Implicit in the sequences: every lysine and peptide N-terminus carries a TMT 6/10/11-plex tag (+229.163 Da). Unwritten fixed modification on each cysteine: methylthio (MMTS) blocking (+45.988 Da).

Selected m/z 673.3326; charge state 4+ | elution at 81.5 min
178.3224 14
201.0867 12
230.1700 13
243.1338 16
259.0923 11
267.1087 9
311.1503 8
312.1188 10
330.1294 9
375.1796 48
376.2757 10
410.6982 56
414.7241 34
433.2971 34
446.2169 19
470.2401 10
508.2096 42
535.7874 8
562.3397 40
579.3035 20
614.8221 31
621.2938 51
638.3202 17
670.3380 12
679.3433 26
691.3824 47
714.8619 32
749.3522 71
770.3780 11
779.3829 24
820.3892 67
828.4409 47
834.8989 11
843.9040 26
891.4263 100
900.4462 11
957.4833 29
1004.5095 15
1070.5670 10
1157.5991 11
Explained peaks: y(1) +K (376.2757) | y(2) +G (433.2971) | y(3) +E (562.3397) | y(4) +E (691.3824) | y(5) +H (828.4409) | y(5)^2+ (414.7241) | y(6) +E (957.4833) | y(7) +L (1070.5670) | y(7)^2+ (535.7874) | y(8) +S (1157.5991) | y(8)^2+ (579.3035) | y(9)^2+ +A (614.8221) | y(10)^2+ +E (679.3433) | y(11)^2+ +A (714.8619) | y(12)^2+ +E (779.3829) | y(13)^2+ +E (843.9040) | y(14)^2+ +L (900.4462) | b(2) +CE (508.2096) | b(3) +L (621.2938) | b(4) +Q (749.3522) | b(5) +A (820.3892) | b(6) +A (891.4263) | b(7) +L (1004.5095) | y(6)-18^2+ (470.2401) | y(10)-18^2+ (670.3380) | y(12)-18^2+ (770.3780) | y(13)-18^2+ (834.8989) | int(EA) (201.0867) | int(EL) (243.1338) | int(EE) (259.0923) | int(EH) (267.1087) | int(EEA-18) (312.1188) | int(EEA) (330.1294) | intact tag (230.1700)
Top candidate: CELQAALEEAEASLEHEEGK
Assignment confidence: 50%
Not ruled out: CEIQAALEEAEASLEHEEGK (confidence 50%)
Leucine and isoleucine cannot be told apart here.
Observed mass: 2689.301 Da

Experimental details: Sampled organism(s): Mus musculus. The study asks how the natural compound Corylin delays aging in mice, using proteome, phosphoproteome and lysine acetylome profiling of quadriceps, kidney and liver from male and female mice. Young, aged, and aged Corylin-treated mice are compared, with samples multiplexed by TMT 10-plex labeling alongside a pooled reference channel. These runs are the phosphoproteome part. Conditions of this sample: strain: C57BL/6J; material: quadriceps muscle; extract: TiO2 phosphopeptide enrichment (acetyl-lysine flow-through); sex: male; mixed groups: young, aged, aged + Corylin, pooled reference. Digestion was done with trypsin. The peptides were measured on Orbitrap Fusion Lumos.